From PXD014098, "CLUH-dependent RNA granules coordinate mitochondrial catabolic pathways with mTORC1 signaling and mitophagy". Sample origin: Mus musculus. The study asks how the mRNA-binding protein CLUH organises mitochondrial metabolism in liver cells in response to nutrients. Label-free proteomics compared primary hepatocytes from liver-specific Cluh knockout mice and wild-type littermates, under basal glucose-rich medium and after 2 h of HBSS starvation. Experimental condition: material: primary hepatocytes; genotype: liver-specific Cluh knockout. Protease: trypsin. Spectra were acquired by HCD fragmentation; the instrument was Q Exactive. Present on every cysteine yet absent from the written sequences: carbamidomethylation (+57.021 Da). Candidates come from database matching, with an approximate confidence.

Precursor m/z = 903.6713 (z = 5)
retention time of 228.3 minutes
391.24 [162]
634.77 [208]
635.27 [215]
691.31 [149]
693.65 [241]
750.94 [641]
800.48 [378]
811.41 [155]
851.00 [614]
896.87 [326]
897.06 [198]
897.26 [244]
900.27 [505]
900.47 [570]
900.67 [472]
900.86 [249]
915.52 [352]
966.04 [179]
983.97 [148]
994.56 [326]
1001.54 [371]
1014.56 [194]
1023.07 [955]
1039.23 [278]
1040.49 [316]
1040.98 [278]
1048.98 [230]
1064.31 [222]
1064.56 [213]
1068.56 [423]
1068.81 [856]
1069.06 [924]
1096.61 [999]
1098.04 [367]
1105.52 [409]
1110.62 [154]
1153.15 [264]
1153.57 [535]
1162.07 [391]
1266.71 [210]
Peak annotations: 391.24 y(3), 634.77 b(11)-18^2, 635.27 b(11)-17^2, 691.31 b(12)-18^2, 750.94 y(13)^2, 800.48 y(14)^2, 851.00 y(15)^2, 900.27 parent-17^5, 900.47 parent-17^5 iso1, 900.67 parent-17^5 iso2, 900.86 parent-17^5 iso3, 915.52 y(16)^2, 966.04 y(17)^2, 994.56 y(18)^2, 1001.54 y(27)^3, 1014.56 y(19)-17^2, 1023.07 y(19)^2, 1039.23 y(28)^3, 1048.98 b(18)^2, 1096.61 y(20)^2, 1105.52 b(19)^2, 1110.62 y(30)^3, 1153.15 y(21)^2, 1153.57 b(20)-17^2, 1162.07 b(20)^2, 1266.71 y(23)^2
Potential peptides: {"QDPLSHFNMDTLLMTTHNLLFGGTETVGTTLRHAFLILMK": 0.90}
Calculated monoisotopic mass: 4513.2960 Da
Error: +5.3 ppm
Bonds covered: 15 of 39
Source protein: Cytochrome P450 2F2 (Cyp2f2, P33267)
Measured neutral mass: 4513.320 Da